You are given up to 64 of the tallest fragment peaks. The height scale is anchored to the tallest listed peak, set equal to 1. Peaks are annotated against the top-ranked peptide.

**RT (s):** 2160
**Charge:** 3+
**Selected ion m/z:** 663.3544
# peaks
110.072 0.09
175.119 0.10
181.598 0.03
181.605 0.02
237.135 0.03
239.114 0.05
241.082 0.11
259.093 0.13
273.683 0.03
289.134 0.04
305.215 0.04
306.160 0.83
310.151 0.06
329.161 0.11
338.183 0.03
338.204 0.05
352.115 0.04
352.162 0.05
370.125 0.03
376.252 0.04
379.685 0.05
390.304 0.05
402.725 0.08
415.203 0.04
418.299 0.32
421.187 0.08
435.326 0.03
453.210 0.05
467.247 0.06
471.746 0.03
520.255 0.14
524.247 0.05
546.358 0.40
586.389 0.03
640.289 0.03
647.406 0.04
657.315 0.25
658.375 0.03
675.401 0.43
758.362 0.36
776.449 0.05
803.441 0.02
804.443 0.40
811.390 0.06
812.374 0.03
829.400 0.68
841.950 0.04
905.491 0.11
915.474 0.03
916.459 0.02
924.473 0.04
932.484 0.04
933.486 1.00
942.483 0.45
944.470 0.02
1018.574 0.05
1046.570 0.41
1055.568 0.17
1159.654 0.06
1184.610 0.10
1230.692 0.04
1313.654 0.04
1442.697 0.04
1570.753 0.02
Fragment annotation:
| m/z | ion |
|---|---|
| 110.072 | immonium H |
| 175.119 | y1 |
| 237.135 | HV internal |
| 239.114 | TH internal |
| 241.082 | EE-H2O internal |
| 259.093 | EE internal |
| 289.134 | y2-NH3 |
| 305.215 | whole tag |
| 306.160 | y2 |
| 310.151 | ATH internal |
| 329.161 | y5^2+ |
| 338.183 | THV internal |
| 352.162 | HVD internal |
| 379.685 | y6^2+ |
| 390.304 | a1 |
| 415.203 | y7^2+ |
| 418.299 | b1 |
| 421.187 | y3 |
| 453.210 | THVD internal |
| 471.746 | y8^2+ |
| 520.255 | y4 |
| 546.358 | b2 |
| 640.289 | y5-NH3 |
| 647.406 | a3 |
| 657.315 | y5 |
| 658.375 | b3-NH3 |
| 675.401 | b3 |
| 758.362 | y6 |
| 776.449 | a4 |
| 804.443 | b4 |
| 811.390 | y7-H2O |
| 812.374 | y7-NH3 |
| 829.400 | y7 |
| 841.950 | b12^2+ |
| 905.491 | a5 |
| 915.474 | b5-H2O |
| 916.459 | b5-NH3 |
| 924.473 | y8-H2O |
| 933.486 | b5 |
| 942.483 | y8 |
| 1018.574 | a6 |
| 1046.570 | b6 |
| 1055.568 | y9 |
| 1159.654 | b7 |
| 1184.610 | y10 |
| 1230.692 | b8 |
| 1313.654 | y11 |
| 1442.697 | y12 |
| 1570.753 | y13 |
Rank 1: [+304.2071]-LQEEELLATHVDMR (confidence 99%)
Modifications: a TMTpro tag on the N-terminus; Molecular formula: C79[13C]7H143N21[15N]2O28S; Monoisotopic mass: 1987.0369 Da; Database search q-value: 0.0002; Observed mass: 1987.041 Da

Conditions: Sample species: Mus musculus. The enzyme used for digestion was trypsin. How were the spectra acquired? On Orbitrap Eclipse, using HCD.